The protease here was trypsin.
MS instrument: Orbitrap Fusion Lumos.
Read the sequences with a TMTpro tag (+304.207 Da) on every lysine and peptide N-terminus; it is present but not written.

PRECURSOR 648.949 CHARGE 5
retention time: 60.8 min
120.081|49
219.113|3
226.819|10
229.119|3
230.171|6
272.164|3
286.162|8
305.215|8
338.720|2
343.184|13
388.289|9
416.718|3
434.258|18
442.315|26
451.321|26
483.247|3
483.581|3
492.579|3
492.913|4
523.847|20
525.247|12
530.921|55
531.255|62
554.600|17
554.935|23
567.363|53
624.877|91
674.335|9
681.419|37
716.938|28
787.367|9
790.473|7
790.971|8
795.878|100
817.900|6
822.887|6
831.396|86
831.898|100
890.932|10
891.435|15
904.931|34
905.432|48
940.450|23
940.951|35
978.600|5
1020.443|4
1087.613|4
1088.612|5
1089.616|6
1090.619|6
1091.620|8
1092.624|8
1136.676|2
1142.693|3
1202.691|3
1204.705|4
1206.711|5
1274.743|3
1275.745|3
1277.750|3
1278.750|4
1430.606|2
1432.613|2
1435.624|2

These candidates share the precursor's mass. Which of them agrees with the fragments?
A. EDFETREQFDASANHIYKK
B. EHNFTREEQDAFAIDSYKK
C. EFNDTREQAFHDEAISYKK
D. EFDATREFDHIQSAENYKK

Pick B, EHNFTREEQDAFAIDSYKK.

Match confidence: 0.99
Matched peaks: {"y1": 451.321, "y2²⁺": 442.315, "y3²⁺": 523.847, "y4²⁺": 567.363, "y5²⁺": 624.877, "y6²⁺": 681.419, "y7²⁺": 716.938, "y8²⁺": 790.473, "b1": 434.258, "b2²⁺": 286.162, "b3²⁺": 343.184, "b4²⁺": 416.718, "b8²⁺": 674.335, "b9³⁺": 492.579, "b10²⁺": 795.878, "b10³⁺": 530.921, "b11²⁺": 831.396, "b11³⁺": 554.600, "b12²⁺": 904.931, "b13²⁺": 940.450, "b10-NH3²⁺": 787.367, "b11-NH3²⁺": 822.887, "internal AF": 219.113, "internal ID": 229.119, "Imm-F": 120.081, "tag ion": 305.215, "b9³⁺ M+1": 492.913, "b10³⁺ M+1": 531.255, "b11³⁺ M+1": 554.935, "y8²⁺ M+1": 790.971, "b11²⁺ M+1": 831.898, "b12²⁺ M+1": 905.432, "b13²⁺ M+1": 940.951}